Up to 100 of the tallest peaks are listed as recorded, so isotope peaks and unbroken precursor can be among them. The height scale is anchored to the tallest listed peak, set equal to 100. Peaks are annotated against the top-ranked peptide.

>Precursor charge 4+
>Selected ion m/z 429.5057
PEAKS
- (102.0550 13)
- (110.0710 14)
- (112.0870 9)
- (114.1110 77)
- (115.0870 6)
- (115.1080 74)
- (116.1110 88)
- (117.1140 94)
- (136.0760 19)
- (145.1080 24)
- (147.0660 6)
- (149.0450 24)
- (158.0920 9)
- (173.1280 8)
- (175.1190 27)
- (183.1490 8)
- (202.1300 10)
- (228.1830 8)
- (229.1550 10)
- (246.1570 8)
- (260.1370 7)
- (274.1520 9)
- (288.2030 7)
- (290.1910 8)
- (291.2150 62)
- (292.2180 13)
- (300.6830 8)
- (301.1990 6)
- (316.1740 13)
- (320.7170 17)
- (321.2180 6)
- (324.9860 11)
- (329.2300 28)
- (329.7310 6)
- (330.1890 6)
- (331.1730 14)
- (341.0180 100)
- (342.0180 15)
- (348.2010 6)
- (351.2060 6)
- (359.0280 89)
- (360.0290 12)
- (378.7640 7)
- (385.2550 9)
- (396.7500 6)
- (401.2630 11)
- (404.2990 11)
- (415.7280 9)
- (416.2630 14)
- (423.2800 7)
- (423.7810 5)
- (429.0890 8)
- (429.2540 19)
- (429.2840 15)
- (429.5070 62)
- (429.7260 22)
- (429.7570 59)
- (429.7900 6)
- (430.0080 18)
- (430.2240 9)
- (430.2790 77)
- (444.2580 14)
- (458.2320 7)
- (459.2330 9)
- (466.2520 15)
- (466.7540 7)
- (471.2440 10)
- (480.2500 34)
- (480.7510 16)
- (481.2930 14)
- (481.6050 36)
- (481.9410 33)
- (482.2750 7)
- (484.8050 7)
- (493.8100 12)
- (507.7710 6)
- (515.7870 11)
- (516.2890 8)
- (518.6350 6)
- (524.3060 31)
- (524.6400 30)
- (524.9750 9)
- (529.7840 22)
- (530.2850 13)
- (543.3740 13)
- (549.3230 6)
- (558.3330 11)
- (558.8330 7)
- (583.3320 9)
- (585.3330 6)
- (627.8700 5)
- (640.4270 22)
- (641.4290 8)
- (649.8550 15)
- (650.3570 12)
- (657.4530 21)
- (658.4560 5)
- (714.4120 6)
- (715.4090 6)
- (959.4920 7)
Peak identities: 102.0550 imm E, 112.0870 imm R-NH3, 114.1110 tag reporter, 115.1080 tag reporter, 116.1110 tag reporter, 117.1140 tag reporter, 145.1080 cleaved tag, 246.1570 a1, 274.1520 b1, 291.2150 y1, 292.2180 y1 iso1, 300.6830 b4++, 320.7170 y4-NH3++, 321.2180 y4-NH3++ iso1, 329.2300 y4++, 329.7310 y4++ iso1, 331.1730 b2, 378.7640 y5++, 416.2630 a3, 429.5070 parent++++, 429.7570 parent++++ iso1, 430.0080 parent++++ iso2, 444.2580 b3, 471.2440 b7-H2O++, 480.2500 b7++, 480.7510 b7++ iso1, 481.2930 y11+++, 484.8050 y7-H2O++, 493.8100 y7++, 529.7840 b8++, 530.2850 b8++ iso1, 543.3740 y3-NH3, 549.3230 y8-H2O++, 558.3330 y8++, 558.8330 y8++ iso1, 583.3320 b4-NH3, 627.8700 y9-NH3++, 640.4270 y4-NH3, 641.4290 y4-NH3 iso1, 657.4530 y4, 658.4560 y4 iso1, 959.4920 b7
Proposed peptide: (itraq4)-EGIREETVPLRK(itraq4)
Confidence in the match: 0.99
Could also be: none found
Modifications: an iTRAQ 4-plex tag on the N-terminus and an iTRAQ 4-plex tag on K12 | Formula: C69[13C]6H131N21[15N]2O22 | Monoisotopic mass: 1713.9981 Da | Backbone bonds with an ion: 8 of 11 | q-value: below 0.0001 | Source protein: Proteasome subunit beta type-1 (Psmb1, O09061) | Location: 228-239 | Precursor neutral mass: 1713.994 Da | Residues the ladder does not order: E6-T7, P9-R11

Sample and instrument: This sample is of Mus musculus origin. Digestion: trypsin. Acquisition instrument: Q Exactive.